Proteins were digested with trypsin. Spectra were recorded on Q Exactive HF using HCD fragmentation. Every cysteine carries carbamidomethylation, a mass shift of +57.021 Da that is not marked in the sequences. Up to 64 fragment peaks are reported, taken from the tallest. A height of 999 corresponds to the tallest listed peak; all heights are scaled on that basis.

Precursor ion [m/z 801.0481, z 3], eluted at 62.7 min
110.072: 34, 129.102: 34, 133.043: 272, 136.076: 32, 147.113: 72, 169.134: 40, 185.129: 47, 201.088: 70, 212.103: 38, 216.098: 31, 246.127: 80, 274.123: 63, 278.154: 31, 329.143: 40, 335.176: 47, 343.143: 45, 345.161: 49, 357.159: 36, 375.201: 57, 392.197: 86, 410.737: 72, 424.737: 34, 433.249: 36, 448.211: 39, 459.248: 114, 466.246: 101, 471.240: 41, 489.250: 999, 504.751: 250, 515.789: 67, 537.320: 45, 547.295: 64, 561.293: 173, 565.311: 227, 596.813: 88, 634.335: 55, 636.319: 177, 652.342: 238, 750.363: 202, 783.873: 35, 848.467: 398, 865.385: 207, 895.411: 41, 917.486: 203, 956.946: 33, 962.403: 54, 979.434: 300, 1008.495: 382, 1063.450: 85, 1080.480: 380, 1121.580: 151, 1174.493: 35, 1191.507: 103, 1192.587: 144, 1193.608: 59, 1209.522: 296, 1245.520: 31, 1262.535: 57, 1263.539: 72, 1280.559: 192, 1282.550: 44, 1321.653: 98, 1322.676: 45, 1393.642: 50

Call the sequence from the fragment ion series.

The precursor's neutral mass is 2400.122 Da, given m/z 801.0481 and charge 3+.

y ladder, starting at 19.018 for water plus a proton, read from the C-terminus:
y1 147.113: +128.095 = K
y2 278.154: +131.041 = M
y3 335.176: +57.022 = G
y4 392.197: +57.021 = G
y5 489.250: +97.053 = P
y6 636.319: +147.069 = F
y7 750.363: +114.044 = N
y8 865.385: +115.022 = D
y9 979.434: +114.049 = N
y10 1080.480: +101.046 = T
y11 1209.522: +129.042 = E
y12 1280.559: +71.037 = A
y13 1393.642: +113.083 = L/I
From the last y ion up to MH+: 1007.49 = an unread stretch

With a proton (1.007) as the starting point, the b ladder from the N-terminus reads:
b? 466.246: +465.239 = an unread stretch
b? 565.311: +99.065 = V
b? 652.342: +87.031 = S
b? 848.467: +196.125 = maybe P + V; order not shown
b? 1008.495: +160.028 = C(+57.02)
b? 1121.580: +113.085 = L/I
b? 1321.653: +200.073 = maybe A + E; order not shown

Together the steps give <465.239>VS<196.125>CLAETNDNFPGGMK, with each open stretch written as its mass. Any L could be I.

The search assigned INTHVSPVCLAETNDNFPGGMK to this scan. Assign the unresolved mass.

- INTH: calculated 465.234, observed 465.239
- PV: calculated 196.121, observed 196.125
Its calculated mass is 2400.120 Da, and the precursor gives 2400.122.

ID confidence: 0.99
Fragment annotation: 147.113: y1, 278.154: y2, 335.176: y3, 392.197: y4, 489.250: y5, 636.319: y6, 750.363: y7, 865.385: y8, 979.434: y9, 1080.480: y10, 1209.522: y11, 1280.559: y12, 1393.642: y13, 466.246: b4, 565.311: b5, 652.342: b6, 375.201: b7^2, 848.467: b8, 424.737: b8^2, 1008.495: b9, 504.751: b9^2, 1121.580: b10, 561.293: b10^2, 596.813: b11^2, 1321.653: b12, 956.946: b17^2, 129.102: y1-18, 962.403: y9-17, 1063.450: y10-17, 1191.507: y11-18, 1263.539: y12-17, 547.295: b5-18, 634.335: b6-18, 537.320: a5, 185.129: int(LA), 201.088: int(AE), 212.103: int(PGG), 216.098: int(NT), 246.127: int(CL-28), 274.123: int(CL), 343.143: int(PGGM), 345.161: int(CLA), 357.159: int(PVC), 110.072: imm(H), 133.043: imm(C(cam))